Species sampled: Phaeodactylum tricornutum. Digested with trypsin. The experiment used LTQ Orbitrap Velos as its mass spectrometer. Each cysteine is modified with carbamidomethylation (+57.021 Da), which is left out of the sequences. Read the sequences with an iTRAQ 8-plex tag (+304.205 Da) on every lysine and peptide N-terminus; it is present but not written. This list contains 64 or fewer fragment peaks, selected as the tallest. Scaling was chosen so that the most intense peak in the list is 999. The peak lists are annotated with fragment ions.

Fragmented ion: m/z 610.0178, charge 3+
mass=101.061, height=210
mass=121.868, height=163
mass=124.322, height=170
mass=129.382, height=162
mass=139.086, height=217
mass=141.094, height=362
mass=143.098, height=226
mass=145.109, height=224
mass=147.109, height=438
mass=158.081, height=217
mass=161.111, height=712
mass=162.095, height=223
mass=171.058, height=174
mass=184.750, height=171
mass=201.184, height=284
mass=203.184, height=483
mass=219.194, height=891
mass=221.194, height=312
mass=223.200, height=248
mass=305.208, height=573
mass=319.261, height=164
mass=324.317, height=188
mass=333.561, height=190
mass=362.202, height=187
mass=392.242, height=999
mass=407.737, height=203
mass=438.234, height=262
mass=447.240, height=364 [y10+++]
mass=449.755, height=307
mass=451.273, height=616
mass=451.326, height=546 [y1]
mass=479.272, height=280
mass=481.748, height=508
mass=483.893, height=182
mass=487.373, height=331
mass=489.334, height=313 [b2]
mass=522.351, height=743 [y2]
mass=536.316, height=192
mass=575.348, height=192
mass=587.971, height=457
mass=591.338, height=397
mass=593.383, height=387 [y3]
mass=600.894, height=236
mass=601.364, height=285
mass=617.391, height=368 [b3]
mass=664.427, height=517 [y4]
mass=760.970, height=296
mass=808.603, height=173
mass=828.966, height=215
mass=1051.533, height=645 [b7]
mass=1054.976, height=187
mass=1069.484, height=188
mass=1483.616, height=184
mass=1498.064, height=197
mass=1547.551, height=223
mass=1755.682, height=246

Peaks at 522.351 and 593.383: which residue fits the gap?
The gap is 71.032, which matches alanine (A), residue mass 71.037.

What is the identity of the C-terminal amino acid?
Lysine, symbol K.

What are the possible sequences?
#1 ALQM(+15.99)ESALAAAK (confidence 0.99)